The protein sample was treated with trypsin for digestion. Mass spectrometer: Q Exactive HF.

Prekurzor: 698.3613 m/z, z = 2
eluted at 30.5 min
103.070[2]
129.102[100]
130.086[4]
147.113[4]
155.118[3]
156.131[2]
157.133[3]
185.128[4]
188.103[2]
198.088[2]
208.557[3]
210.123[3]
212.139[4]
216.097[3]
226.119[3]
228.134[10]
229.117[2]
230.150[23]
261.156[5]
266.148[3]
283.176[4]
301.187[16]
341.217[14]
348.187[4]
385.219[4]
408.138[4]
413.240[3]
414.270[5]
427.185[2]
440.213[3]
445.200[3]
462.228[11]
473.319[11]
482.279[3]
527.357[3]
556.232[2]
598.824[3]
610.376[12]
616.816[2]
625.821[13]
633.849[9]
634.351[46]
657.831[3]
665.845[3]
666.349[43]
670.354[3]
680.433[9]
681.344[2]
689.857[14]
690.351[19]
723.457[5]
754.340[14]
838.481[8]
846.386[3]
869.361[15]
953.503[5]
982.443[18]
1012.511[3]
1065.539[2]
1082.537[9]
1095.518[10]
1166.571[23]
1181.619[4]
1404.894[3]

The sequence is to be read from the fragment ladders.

For precursor m/z 698.3613 and charge 2+: neutral mass 1394.708 Da.

y series from the C-terminal end, starting value H2O + H+ (19.018):
y1 147.113: +128.095 = K
y2 261.156: +114.043 = N
y3 348.187: +87.031 = S
y4 462.228: +114.041 = N
y6 754.340: +292.112 = a gap that could be E + Y
y7 869.361: +115.021 = D
y8 982.443: +113.082 = L/I
y9 1095.518: +113.075 = L/I
y10 1166.571: +71.053 = A
From the final y ion to the whole peptide (MH+): 229.14 = a gap that could be K + T

b ions: N-terminus first, starting mass one proton (1.007):
b2 230.150: +229.143 = a gap that could be K + T
b3 301.187: +71.037 = A
b4 414.270: +113.083 = L/I
b5 527.357: +113.087 = L/I

That gives [229.143]ALLD[292.112]NSNK; these steps do not settle the rest. L = Leu or Ile.

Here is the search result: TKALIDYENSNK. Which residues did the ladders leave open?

229.143 Da is TK, whose residues add up to 229.143.
292.112 Da is YE, whose residues add up to 292.106.
Whole peptide: calculated 1394.704 Da, measured 1394.708.

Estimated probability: 0.99
Marked peaks:
* 147.113 = y1
* 261.156 = y2
* 348.187 = y3
* 462.228 = y4
* 754.340 = y6
* 869.361 = y7
* 982.443 = y8
* 1095.518 = y9
* 1166.571 = y10
* 230.150 = b2
* 301.187 = b3
* 414.270 = b4
* 527.357 = b5
* 129.102 = y1-H2O
* 130.086 = y1-NH3
* 445.200 = y4-NH3
* 212.139 = b2-H2O
* 283.176 = b3-H2O
* 408.138 = internal DYE
* 413.240 = internal ALID